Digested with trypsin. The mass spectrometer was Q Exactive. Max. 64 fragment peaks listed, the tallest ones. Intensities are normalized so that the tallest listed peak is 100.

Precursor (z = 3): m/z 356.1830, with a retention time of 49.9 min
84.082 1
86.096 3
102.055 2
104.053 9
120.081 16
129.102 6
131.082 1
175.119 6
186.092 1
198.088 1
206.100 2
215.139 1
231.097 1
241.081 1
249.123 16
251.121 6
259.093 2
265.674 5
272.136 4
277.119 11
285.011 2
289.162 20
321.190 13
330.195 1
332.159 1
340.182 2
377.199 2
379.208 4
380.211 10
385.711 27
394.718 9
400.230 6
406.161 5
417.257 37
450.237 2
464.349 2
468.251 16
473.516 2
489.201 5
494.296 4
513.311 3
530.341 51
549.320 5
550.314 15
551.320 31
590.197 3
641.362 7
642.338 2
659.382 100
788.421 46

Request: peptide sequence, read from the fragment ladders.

Converting the precursor at m/z 356.1830 (3+) to neutral mass gives 1065.527 Da.

From a start of water plus a proton (19.018), the y ions read from the C-terminal end:
y1 175.119: +156.101 = R
y2 289.162: +114.043 = N
y3 417.257: +128.095 = K
y4 530.341: +113.084 = L/I
y5 659.382: +129.041 = E
y6 788.421: +129.039 = E
Final y -> MH+: 278.11 = possibly F + M

These steps get as far as [278.11 Da]EELKNR, leaving the gaps open. Any L could be I.

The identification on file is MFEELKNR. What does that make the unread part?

278.11: MF, 278.109 by calculation
Peptide mass: 1065.528 Da (calculated).

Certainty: 99%
Peak labels:
* 84.082 = immonium K-17
* 86.096 = immonium L/I
* 102.055 = immonium E
* 104.053 = immonium M
* 120.081 = immonium F
* 175.119 = y1
* 231.097 = int. EE-28
* 241.081 = int. EE-18
* 249.123 = int. FE-28
* 251.121 = a2
* 259.093 = int. EE
* 265.674 = y4^2+
* 272.136 = y2-17
* 277.119 = int. FE
* 289.162 = y2
* 321.190 = y5-18^2+
* 330.195 = y5^2+
* 385.711 = y6-18^2+
* 394.718 = y6^2+
* 400.230 = y3-17
* 406.161 = int. FEE
* 417.257 = y3
* 468.251 = y7^2+
* 513.311 = y4-17
* 530.341 = y4
* 659.382 = y5
* 788.421 = y6